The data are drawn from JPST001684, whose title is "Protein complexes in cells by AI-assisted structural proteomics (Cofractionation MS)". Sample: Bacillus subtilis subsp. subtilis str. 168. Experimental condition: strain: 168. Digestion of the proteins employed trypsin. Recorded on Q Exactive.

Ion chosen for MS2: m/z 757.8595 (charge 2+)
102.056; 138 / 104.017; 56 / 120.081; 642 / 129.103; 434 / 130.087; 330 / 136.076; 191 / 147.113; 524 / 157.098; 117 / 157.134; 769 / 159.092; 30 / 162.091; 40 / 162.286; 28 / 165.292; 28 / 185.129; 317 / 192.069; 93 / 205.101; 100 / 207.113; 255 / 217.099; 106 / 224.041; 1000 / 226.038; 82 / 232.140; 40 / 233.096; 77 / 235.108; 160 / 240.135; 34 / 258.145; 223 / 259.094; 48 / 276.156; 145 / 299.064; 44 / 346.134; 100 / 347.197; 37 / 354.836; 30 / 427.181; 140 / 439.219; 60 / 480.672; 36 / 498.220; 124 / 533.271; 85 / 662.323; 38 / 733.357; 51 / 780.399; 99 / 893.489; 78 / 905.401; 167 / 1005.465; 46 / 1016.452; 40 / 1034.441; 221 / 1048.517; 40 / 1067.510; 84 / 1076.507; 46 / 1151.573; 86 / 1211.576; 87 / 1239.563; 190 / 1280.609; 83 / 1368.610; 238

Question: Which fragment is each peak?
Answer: 147.11 = y1 +K, 276.16 = y2 +E, 439.22 = y3 +Y, 780.40 = y6 +RNA, 893.49 = y7 +I, 1151.57 = y9 +EE, 1280.61 = y10 +E, 235.11 = b2 +FS, 1005.47 = b8, 1076.51 = b9 +A, 1239.56 = b10 +Y, 1368.61 = b11 +E, 129.10 = y1-H2O, 130.09 = y1-NH3, 258.15 = y2-H2O, 217.10 = b2-H2O, 207.11 = a2, 1211.58 = a10, 259.09 = internal EE, 102.06 = imm(E), 120.08 = imm(F), 136.08 = imm(Y)

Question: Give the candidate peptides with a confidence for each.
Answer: FSEEEIRNAYEK
Est. probability: 99%

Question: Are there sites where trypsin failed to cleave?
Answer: No cut occurred after R7, so the count is 1.

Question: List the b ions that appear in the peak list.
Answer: b2, b8, b9, b10 and b11.